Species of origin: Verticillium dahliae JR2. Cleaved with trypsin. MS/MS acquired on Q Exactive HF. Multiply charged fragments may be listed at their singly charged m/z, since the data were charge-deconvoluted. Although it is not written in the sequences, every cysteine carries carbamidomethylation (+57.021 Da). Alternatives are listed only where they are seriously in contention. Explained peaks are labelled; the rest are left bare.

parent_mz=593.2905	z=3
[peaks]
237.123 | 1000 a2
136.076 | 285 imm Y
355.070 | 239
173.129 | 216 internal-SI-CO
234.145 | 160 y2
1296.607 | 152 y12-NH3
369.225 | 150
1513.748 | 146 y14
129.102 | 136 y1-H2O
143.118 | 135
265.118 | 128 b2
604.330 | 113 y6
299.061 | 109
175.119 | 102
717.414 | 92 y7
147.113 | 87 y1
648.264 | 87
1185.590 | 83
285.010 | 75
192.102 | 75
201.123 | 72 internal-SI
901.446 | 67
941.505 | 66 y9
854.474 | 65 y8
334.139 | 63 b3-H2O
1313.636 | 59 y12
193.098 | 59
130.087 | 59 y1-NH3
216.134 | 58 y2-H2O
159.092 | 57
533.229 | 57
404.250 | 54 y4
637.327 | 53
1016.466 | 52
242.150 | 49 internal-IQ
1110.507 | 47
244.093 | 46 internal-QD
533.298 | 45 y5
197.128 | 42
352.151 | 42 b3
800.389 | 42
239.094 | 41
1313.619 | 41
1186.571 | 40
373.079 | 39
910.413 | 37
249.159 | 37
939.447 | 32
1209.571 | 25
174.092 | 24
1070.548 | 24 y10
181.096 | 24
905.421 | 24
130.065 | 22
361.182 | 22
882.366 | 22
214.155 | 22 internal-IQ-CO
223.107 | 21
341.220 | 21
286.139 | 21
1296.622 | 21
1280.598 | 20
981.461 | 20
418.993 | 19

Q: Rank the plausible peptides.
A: TYSIQDESHLAEVASK
ID confidence: almost certain